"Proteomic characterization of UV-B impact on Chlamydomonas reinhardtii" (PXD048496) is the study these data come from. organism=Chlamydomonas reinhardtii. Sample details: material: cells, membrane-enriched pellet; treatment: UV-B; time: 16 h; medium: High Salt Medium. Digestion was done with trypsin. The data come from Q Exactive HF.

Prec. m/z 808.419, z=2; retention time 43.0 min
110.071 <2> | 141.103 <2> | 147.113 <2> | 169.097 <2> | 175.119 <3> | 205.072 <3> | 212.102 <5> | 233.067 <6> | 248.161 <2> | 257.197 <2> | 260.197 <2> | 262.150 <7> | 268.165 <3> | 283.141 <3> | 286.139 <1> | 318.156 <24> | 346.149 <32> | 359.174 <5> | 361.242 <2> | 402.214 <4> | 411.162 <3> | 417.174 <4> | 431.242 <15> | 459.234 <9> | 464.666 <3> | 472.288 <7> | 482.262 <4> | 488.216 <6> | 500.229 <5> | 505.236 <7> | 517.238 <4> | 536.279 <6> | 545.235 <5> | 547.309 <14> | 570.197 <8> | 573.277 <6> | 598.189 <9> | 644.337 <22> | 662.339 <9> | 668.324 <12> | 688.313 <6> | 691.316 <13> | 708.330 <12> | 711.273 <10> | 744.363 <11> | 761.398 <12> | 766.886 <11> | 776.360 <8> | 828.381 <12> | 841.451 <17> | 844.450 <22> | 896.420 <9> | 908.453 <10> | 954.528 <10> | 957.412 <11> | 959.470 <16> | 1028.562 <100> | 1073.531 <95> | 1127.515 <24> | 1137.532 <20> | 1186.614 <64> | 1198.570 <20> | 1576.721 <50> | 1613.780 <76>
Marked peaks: 147.113 y1 +K, 248.161 y2 +T, 361.242 y3 +I, 547.309 y5 +GE, 662.339 y6 +D, 761.398 y7 +V, 1028.562 y10 +PAV, 1186.614 y12 +SA, 169.097 b2 +AP, 283.141 b3 +N, 517.238 b5 +FS, 644.337 y6-H2O, 744.363 y7-NH3, 141.103 a2, 268.165 int(PAV), 359.174 int(PNF), 482.262 int(PAVVD)
Putative IDs:
1) APNFSAPAVVDGEITK [near certain]
Molecular formula: C72H114N18O24
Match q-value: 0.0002
Organism: Chlamydomonas reinhardtii
Observed mass: 1614.823 Da